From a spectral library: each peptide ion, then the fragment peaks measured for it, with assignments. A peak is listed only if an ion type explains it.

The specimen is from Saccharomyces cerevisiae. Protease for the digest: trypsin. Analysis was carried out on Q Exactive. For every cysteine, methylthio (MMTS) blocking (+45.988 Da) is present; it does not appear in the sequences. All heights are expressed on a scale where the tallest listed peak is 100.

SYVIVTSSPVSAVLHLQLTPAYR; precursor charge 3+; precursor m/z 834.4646
[173.128, 8%] internal VT-CO
[175.119, 11%] y1
[185.164, 18%] internal VI-CO
[201.123, 11%] internal VT
[213.159, 18%] internal VI
[223.107, 57%] a2
[251.102, 99%] b2
[258.144, 10%] internal VSA
[332.159, 8%] b3-H2O
[350.170, 100%] b3
[463.254, 28%] b4
[506.273, 36%] y4
[562.323, 8%] b5
[607.318, 18%] y5
[720.405, 13%] y6
[734.915, 11%] y13^2
[830.453, 9%] y7-H2O
[831.438, 9%] y7-NH3
[848.461, 30%] y7
[876.494, 15%] y16^2
[920.006, 18%] y17^2
[961.544, 35%] y8
[970.533, 32%] y18^2
[1020.067, 25%] y19^2
[1076.612, 8%] y20^2
[1098.604, 53%] y9
[1211.688, 42%] y10
[1310.755, 20%] y11
[1381.792, 13%] y12
[1468.818, 18%] y13
[1664.946, 13%] y15
Estimated confidence: very strong